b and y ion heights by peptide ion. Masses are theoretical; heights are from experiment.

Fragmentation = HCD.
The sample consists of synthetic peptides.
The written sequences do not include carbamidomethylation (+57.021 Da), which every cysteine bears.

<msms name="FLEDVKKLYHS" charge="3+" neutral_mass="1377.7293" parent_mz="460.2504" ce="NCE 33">
<mz>559.796 616.338 243.109 437.761 647.351 261.160 495.274 775.446 406.172 519.256 388.227 989.541 106.050 874.515 505.229 324.179 390.202 1118.584</mz>
<intensity>100 99 92 72 65 44 41 36 35 35 25 16 14 10 8 4 4 4</intensity>
<assignment>"y9(2+)" "y10(2+)" "y2" "y7(2+)" "y5" "b2" "y8(2+)" "y6" "y3" "y4" "y6(2+)" "y8" "y1" "y7" "b4" "y5(2+)" "b3" "y9"</assignment>
</msms>

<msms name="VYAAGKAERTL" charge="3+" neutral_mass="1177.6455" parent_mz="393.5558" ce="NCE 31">
<mz>589.330 774.447 423.246 458.764 845.484 387.727 590.330 518.293 540.296 717.425 359.216 389.251 916.521 263.139 661.367 331.187 233.150 132.102</mz>
<intensity>100 52 38 37 35 28 24 22 14 14 12 9 9 7 4 3 2 1</intensity>
<assignment>"y5" "y7" "y8(2+)" "y9(2+)" "y8" "y7(2+)" "b6" "y4" "y10(2+)" "y6" "y6(2+)" "y3" "y9" "b2" "b7" "b7(2+)" "y2" "y1"</assignment>
</msms>

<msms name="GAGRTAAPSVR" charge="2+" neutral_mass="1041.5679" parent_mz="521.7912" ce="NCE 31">
<mz>175.119 701.394 868.464 458.272 585.310 769.395 600.346 529.309 342.188 514.273 129.066 385.201 341.685</mz>
<intensity>100 78 53 46 46 39 37 31 22 18 8 7 5</intensity>
<assignment>"y1" "y7" "b10" "y4" "b7" "b9" "y6" "y5" "b4" "b6" "b2" "b9(2+)" "b8(2+)"</assignment>
</msms>

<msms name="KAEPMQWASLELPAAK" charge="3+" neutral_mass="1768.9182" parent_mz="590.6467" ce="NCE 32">
<mz>386.240 828.483 685.334 628.366 499.324 557.275 871.413 329.182 741.451 899.520 218.150 426.235 942.450 1085.599 1029.482 147.113 200.139 371.229 436.210 515.245 289.187 343.171 471.729 193.624 279.141 1142.566 1271.609</mz>
<intensity>100 76 70 49 31 26 24 22 21 21 10 10 9 8 7 6 5 5 5 5 4 4 4 2 2 2 2</intensity>
<assignment>"y4" "y8" "b6" "y6" "y5" "b5" "b7" "b3" "y7" "y9" "y2" "b4" "b8" "y10" "b9" "y1" "b2" "y7(2+)" "b7(2+)" "b9(2+)" "y3" "b6(2+)" "b8(2+)" "y4(2+)" "b5(2+)" "b10" "b11"</assignment>
</msms>

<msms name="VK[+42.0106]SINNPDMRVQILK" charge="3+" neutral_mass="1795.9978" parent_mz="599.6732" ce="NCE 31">
<mz>764.419 270.181 664.361 849.472 444.278 1099.629 720.903 147.113 260.197 550.318 887.549 599.306 607.340 357.213 1327.715 769.411 1213.672 373.281 501.340</mz>
<intensity>100 26 23 23 18 17 16 13 11 10 8 7 7 6 5 4 4 3 1</intensity>
<assignment>"y13(2+)" "b2" "y11(2+)" "y14(2+)" "y7(2+)" "y9" "y12(2+)" "y1" "y2" "y9(2+)" "y7" "b10(2+)" "y10(2+)" "b3" "y11" "b13(2+)" "y10" "y3" "y4"</assignment>
</msms>

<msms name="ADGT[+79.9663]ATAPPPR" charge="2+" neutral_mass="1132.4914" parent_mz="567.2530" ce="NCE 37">
<mz>466.277 537.314 369.224 187.071 272.172 175.119 244.093</mz>
<intensity>100 21 17 12 11 9 4</intensity>
<assignment>"y4" "y5" "y3" "b2" "y2" "y1" "b3"</assignment>
</msms>

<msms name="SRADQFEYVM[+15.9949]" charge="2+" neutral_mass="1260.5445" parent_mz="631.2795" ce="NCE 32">
<mz>166.053 834.374 997.437 265.122 1096.506 430.204 705.331 558.263 428.185 417.691 244.140 353.169</mz>
<intensity>100 83 61 37 20 18 16 14 4 3 2 2</intensity>
<assignment>"y1" "b7" "b8" "y2" "b9" "b4" "b6" "b5" "y3" "b7(2+)" "b2" "b6(2+)"</assignment>
</msms>

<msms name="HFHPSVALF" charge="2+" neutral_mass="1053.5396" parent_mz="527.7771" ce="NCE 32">
<mz>388.696 776.384 166.086 303.643 353.177 422.194 279.170 889.468 705.347 285.135 606.278 445.238</mz>
<intensity>100 72 60 44 42 28 25 17 15 10 8 4</intensity>
<assignment>"b7(2+)" "b7" "y1" "b5(2+)" "b6(2+)" "b3" "y2" "b8" "b6" "b2" "b5" "b8(2+)"</assignment>
</msms>

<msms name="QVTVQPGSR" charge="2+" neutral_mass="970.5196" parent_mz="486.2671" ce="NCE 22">
<mz>416.225 744.400 544.284 228.134 643.352 329.182 372.704 428.250 272.646 556.309 322.180 319.172 843.468</mz>
<intensity>100 53 50 29 11 10 9 6 4 4 3 2 2</intensity>
<assignment>"y4" "y7" "y5" "b2" "y6" "b3" "y7(2+)" "b4" "y5(2+)" "b5" "y6(2+)" "y3" "y8"</assignment>
</msms>